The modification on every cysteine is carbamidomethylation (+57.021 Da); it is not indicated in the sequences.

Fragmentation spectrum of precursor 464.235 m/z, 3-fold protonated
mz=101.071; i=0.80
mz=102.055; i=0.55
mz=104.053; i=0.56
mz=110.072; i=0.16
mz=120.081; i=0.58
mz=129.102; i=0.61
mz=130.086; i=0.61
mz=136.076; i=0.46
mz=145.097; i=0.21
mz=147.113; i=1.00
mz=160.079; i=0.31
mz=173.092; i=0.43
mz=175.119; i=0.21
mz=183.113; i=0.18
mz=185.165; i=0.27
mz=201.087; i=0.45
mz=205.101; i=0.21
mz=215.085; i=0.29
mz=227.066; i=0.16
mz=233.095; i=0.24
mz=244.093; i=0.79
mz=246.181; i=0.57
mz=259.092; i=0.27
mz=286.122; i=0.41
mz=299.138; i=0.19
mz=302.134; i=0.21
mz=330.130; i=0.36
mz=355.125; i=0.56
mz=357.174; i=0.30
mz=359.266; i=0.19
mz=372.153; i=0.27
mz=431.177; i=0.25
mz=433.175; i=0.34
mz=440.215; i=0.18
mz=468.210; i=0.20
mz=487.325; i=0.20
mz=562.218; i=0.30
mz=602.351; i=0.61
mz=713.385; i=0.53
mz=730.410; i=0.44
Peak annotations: 147.113 is y1 +K, 246.181 is y2 +V, 359.266 is y3 +I, 487.325 is y4 +Q, 602.351 is y5 +D, 730.410 is y6 +Q, 233.095 is b2 +MT, 433.175 is b4 +AE, 562.218 is b5 +E, 129.102 is y1-H2O, 130.086 is y1-NH3, 713.385 is y6-NH3, 215.085 is b2-H2O, 286.122 is b3-H2O, 205.101 is a2, 145.097 is int TA-CO, 173.092 is int TA, 201.087 is int AE, 244.093 is int QD, 259.092 is int EE, 302.134 is int TAE, 330.130 is int AEE, 357.174 is int EVQ, 372.153 is int QDQ, 431.177 is int TAEE, 101.071 is imm. Q, 102.055 is imm. E, 104.053 is imm. M
Best candidate: MTAEEVQDQIVK
Match confidence: 0.99
PTMs: none
Chemical formula: C58H99N15O22S
Monoisotopic mass: 1389.6810 Da
Explained intensity: 78%
Backbone bonds with an ion: 9 of 11
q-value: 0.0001
Observed mass: 1389.683 Da
Stretches of unproven order: M1-T2, A3-E4

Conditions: Digestion protease: trypsin. Fragment ions were generated by HCD.